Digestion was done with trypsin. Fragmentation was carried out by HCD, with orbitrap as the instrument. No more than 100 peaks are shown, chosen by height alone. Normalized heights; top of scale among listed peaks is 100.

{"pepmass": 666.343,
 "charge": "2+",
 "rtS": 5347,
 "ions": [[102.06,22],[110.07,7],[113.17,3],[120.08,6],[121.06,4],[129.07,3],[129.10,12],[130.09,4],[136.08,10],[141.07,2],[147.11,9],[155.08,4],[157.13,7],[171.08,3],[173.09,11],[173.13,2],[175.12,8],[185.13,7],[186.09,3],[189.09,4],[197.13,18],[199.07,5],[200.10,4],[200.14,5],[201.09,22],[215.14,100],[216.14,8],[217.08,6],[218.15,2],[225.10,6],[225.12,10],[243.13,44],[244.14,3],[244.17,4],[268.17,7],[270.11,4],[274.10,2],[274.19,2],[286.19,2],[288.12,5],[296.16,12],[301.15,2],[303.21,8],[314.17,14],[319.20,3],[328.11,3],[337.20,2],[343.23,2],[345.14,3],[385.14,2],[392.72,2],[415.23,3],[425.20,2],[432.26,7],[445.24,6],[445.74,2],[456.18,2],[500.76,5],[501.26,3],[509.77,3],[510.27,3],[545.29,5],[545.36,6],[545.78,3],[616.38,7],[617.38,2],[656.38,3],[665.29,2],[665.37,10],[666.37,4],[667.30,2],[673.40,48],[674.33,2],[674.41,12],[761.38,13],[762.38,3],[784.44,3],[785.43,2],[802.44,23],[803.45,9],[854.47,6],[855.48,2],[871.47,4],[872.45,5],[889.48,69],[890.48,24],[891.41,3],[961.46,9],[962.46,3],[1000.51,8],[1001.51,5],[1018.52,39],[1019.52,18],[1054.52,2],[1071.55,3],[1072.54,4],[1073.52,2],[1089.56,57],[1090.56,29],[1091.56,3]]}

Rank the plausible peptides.
ELAESEGAIERK
Certainty: secure, 99%

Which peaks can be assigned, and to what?
102.06 [a1], 129.07 [internal GA], 129.10 [y1-H2O], 130.09 [y1-NH3], 147.11 [y1], 157.13 [internal LA-CO], 173.09 [internal AE-CO], 185.13 [internal LA], 189.09 [internal ES-CO], 199.07 [internal ES-H2O], 201.09 [internal AE], 215.14 [a2], 216.14 [a2 M+1], 217.08 [internal ES], 225.12 [b2-H2O], 243.13 [b2], 244.14 [b2 M+1], 270.11 [internal AES-H2O], 274.10 [internal SEG], 286.19 [y2-NH3], 288.12 [internal AES], 296.16 [b3-H2O], 303.21 [y2], 314.17 [b3], 337.20 [y6++], 345.14 [internal SEGA], 392.72 [y7-H2O++], 415.23 [y3-NH3], 425.20 [b4-H2O], 432.26 [y3], 445.24 [y8++], 445.74 [y8++ M+1], 500.76 [y9-H2O++], 501.26 [y9-H2O++ M+1], 509.77 [y9++], 510.27 [y9++ M+1], 616.38 [y5], 617.38 [y5 M+1], 656.38 [y6-NH3], 673.40 [y6], 784.44 [y7-H2O], 802.44 [y7], 803.45 [y7 M+1], 871.47 [y8-H2O], 872.45 [y8-NH3], 889.48 [y8], 890.48 [y8 M+1], 1000.51 [y9-H2O], 1001.51 [y9-H2O M+1], 1018.52 [y9], 1019.52 [y9 M+1], 1071.55 [y10-H2O], 1072.54 [y10-NH3], 1089.56 [y10], 1090.56 [y10 M+1], 1091.56 [y10 M+2]

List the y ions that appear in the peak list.
y1, y2, y3, y5, y6, y7, y8, y9 and y10.